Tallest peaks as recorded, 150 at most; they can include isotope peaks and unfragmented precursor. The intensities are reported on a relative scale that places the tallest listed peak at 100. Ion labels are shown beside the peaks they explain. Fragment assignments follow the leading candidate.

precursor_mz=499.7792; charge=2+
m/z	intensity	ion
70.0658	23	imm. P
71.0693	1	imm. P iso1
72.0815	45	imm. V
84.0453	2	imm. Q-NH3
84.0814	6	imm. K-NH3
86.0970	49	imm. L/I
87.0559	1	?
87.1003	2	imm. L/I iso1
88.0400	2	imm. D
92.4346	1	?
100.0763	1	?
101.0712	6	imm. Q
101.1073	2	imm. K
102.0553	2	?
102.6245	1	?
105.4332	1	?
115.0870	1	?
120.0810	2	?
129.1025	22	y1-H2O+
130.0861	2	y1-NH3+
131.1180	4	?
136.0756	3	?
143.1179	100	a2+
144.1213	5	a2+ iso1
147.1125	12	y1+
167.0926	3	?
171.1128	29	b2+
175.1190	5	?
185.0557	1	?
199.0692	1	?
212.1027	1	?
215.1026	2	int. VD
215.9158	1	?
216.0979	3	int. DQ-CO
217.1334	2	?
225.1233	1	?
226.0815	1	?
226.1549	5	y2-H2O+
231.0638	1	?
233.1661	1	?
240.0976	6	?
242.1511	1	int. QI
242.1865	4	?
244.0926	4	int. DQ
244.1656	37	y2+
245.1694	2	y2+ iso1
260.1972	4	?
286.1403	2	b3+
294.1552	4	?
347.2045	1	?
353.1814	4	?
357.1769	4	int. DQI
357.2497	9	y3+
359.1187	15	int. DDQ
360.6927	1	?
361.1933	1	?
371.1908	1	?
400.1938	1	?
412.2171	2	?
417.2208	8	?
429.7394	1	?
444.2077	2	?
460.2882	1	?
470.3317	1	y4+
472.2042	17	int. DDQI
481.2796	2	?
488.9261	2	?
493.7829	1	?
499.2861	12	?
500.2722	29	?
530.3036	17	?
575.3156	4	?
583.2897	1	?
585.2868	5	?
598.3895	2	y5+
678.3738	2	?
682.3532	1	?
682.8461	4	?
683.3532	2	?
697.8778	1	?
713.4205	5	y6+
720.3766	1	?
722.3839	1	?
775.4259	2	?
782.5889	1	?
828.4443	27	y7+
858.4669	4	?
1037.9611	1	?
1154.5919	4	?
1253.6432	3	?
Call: AVDDQILPK (confidence 99%)
Modifications: none; Theoretical neutral mass: 997.5444 Da; Precursor error: -0.6 ppm; Share of listed intensity explained: 71%; From protein: Large ribosomal subunit protein eL6 (NEMVEDRAFT_v1g236919, A7S4S4); Position in protein: 208-216; Organism: Nematostella vectensis; Observed mass: 997.544 Da

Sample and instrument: Taxonomy: Nematostella vectensis. Protease for the digest: trypsin. Mass spectrometer: Q Exactive. Fragments with a clear isotope pattern were recalculated as singly charged ions.